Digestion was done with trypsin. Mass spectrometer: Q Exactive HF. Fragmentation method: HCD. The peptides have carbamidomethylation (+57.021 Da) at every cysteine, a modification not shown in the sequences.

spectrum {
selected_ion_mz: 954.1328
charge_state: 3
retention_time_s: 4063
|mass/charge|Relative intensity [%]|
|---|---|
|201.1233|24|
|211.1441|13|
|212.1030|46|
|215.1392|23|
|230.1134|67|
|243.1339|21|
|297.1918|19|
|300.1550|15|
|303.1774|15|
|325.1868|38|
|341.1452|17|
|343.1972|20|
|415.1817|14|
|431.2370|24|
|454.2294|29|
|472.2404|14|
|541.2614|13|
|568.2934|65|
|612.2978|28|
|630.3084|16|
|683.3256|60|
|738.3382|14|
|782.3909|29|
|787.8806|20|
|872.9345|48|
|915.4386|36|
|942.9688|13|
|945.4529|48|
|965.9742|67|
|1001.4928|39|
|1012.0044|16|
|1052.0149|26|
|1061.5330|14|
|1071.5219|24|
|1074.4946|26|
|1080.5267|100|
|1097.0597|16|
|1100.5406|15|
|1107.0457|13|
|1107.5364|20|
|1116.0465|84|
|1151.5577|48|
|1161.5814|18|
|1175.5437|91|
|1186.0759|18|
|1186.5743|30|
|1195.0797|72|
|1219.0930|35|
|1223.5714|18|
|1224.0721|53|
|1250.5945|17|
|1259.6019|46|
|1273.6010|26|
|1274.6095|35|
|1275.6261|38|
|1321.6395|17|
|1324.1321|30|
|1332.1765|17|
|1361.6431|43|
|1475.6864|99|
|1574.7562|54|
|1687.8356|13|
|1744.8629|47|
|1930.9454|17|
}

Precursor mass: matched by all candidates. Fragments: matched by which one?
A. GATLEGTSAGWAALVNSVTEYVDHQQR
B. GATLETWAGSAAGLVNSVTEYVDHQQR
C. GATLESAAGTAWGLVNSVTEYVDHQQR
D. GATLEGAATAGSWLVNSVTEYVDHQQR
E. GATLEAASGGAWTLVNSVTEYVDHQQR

C, which is GATLESAAGTAWGLVNSVTEYVDHQQR. Ion types: b and y; matched: 22 for A, 22 for B, 29 for C, 20 for D and 22 for E.

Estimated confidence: 99%
What each peak is:
1080.5267 y19++
1475.6864 y12
1175.5437 y9
1116.0465 y20++
1195.0797 y22++
965.9742 y16++
230.1134 b3
568.2934 y4
683.3256 y5
1574.7562 y13
945.4529 y7
1151.5577 y21++
872.9345 y15++
1744.8629 y15
212.1030 b3-H2O
1259.6019 y23++
1361.6431 y11
1001.4928 y17++
325.1868 b4-H2O
1274.6095 y10
1186.5743 y22-NH3++
454.2294 b5-H2O
782.3909 y6
612.2978 b7-H2O
1052.0149 y18++
1074.4946 y8
201.1233 internal-VT
431.2370 y3
1071.5219 y19-H2O++
215.1392 internal-TL
243.1339 internal-LE
1107.5364 y20-NH3++
343.1972 b4
787.8806 y13++
1186.0759 y22-H2O++
1250.5945 y23-H2O++
1930.9454 y16
630.3084 b7
303.1774 y2
472.2404 b5
541.2614 b6-H2O
1687.8356 y14
1107.0457 y20-H2O++